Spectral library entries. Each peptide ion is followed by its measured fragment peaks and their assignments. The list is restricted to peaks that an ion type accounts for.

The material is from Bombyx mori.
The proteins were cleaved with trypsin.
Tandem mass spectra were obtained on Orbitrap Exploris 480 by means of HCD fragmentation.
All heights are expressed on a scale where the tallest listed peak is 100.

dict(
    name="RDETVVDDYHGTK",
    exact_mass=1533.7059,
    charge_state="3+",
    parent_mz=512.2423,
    ions=[(601.295, 100, "b(5)"), (502.226, 99, "b(4)"), (835.359, 64, "y(7)"), (573.300, 57, "a(5)"), (401.178, 30, "b(3)"), (934.427, 29, "y(8)"), (484.216, 28, "b(4)-H2O"), (442.242, 25, "y(4)"), (605.305, 22, "y(5)"), (930.418, 21, "b(8)"), (720.332, 20, "y(6)"), (305.182, 19, "y(3)"), (474.232, 15, "a(4)"), (817.347, 12, "y(7)-H2O"), (531.184, 11, "int DDYH"), (195.088, 10, "int HG"), (272.136, 8, "b(2)"), (303.157, 7, "y(5)++"), (815.396, 7, "b(7)"), (424.231, 7, "y(4)-H2O"), (700.362, 6, "b(6)"), (301.127, 6, "int YH"), (418.185, 6, "y(7)++"), (296.137, 6, "int HGT"), (583.284, 5, "b(5)-H2O"), (221.624, 5, "y(4)++"), (373.183, 5, "a(3)"), (1093.488, 5, "b(9)")]
)
Conf.: confident, 99%

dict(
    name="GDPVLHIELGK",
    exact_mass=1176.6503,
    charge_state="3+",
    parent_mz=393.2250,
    ions=[(129.102, 100, "y(1)-H2O"), (145.061, 90, "a(2)"), (173.056, 86, "b(2)"), (147.113, 79, "y(1)"), (130.086, 70, "y(1)-NH3"), (696.404, 65, "y(6)"), (204.135, 65, "y(2)"), (348.706, 60, "y(6)++"), (447.273, 57, "int PVLH"), (559.346, 54, "y(5)"), (809.489, 52, "y(7)"), (446.262, 49, "y(4)"), (317.219, 43, "y(3)"), (493.279, 32, "int LHIE"), (405.252, 31, "y(7)++"), (186.123, 24, "y(2)-H2O"), (350.220, 22, "int VLH"), (428.251, 22, "y(4)-H2O"), (689.404, 21, "int PVLHIE"), (454.785, 20, "y(8)++"), (310.212, 20, "int PVL"), (503.310, 19, "y(9)++")]
)
Conf.: confident, 99%

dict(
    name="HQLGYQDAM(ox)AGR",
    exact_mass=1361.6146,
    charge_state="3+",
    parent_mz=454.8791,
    ions=[(436.230, 100, "b(4)"), (572.281, 77, "y(6)-CH4SO"), (266.124, 62, "b(2)"), (175.119, 59, "y(1)"), (303.178, 53, "y(3)"), (386.215, 51, "y(4)-CH4SO"), (599.294, 48, "b(5)"), (457.252, 45, "y(5)-CH4SO"), (450.214, 43, "y(4)"), (636.276, 36, "y(6)"), (521.251, 25, "y(5)")]
)
Conf.: confident, 99%

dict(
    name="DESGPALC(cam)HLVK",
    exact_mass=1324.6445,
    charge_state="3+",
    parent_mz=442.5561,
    ions=[(217.082, 100, "a(2)"), (147.113, 46, "y(1)"), (245.077, 36, "b(2)"), (769.440, 29, "y(6)"), (656.357, 29, "y(5)"), (840.479, 28, "y(7)"), (469.270, 28, "y(8)++"), (411.182, 22, "int LC(cam)H"), (246.182, 16, "y(2)"), (169.097, 16, "int PA"), (141.103, 15, "int PA-CO"), (155.081, 13, "int GP"), (226.119, 12, "int GPA"), (242.114, 12, "int SGP"), (579.269, 11, "int PALC(cam)H"), (298.098, 11, "int C(cam)H"), (496.328, 11, "y(4)"), (497.779, 10, "y(9)++"), (359.266, 8, "y(3)"), (251.151, 7, "int HL"), (524.268, 6, "int LC(cam)HL"), (145.061, 6, "int SG")]
)
Conf.: confident, 99%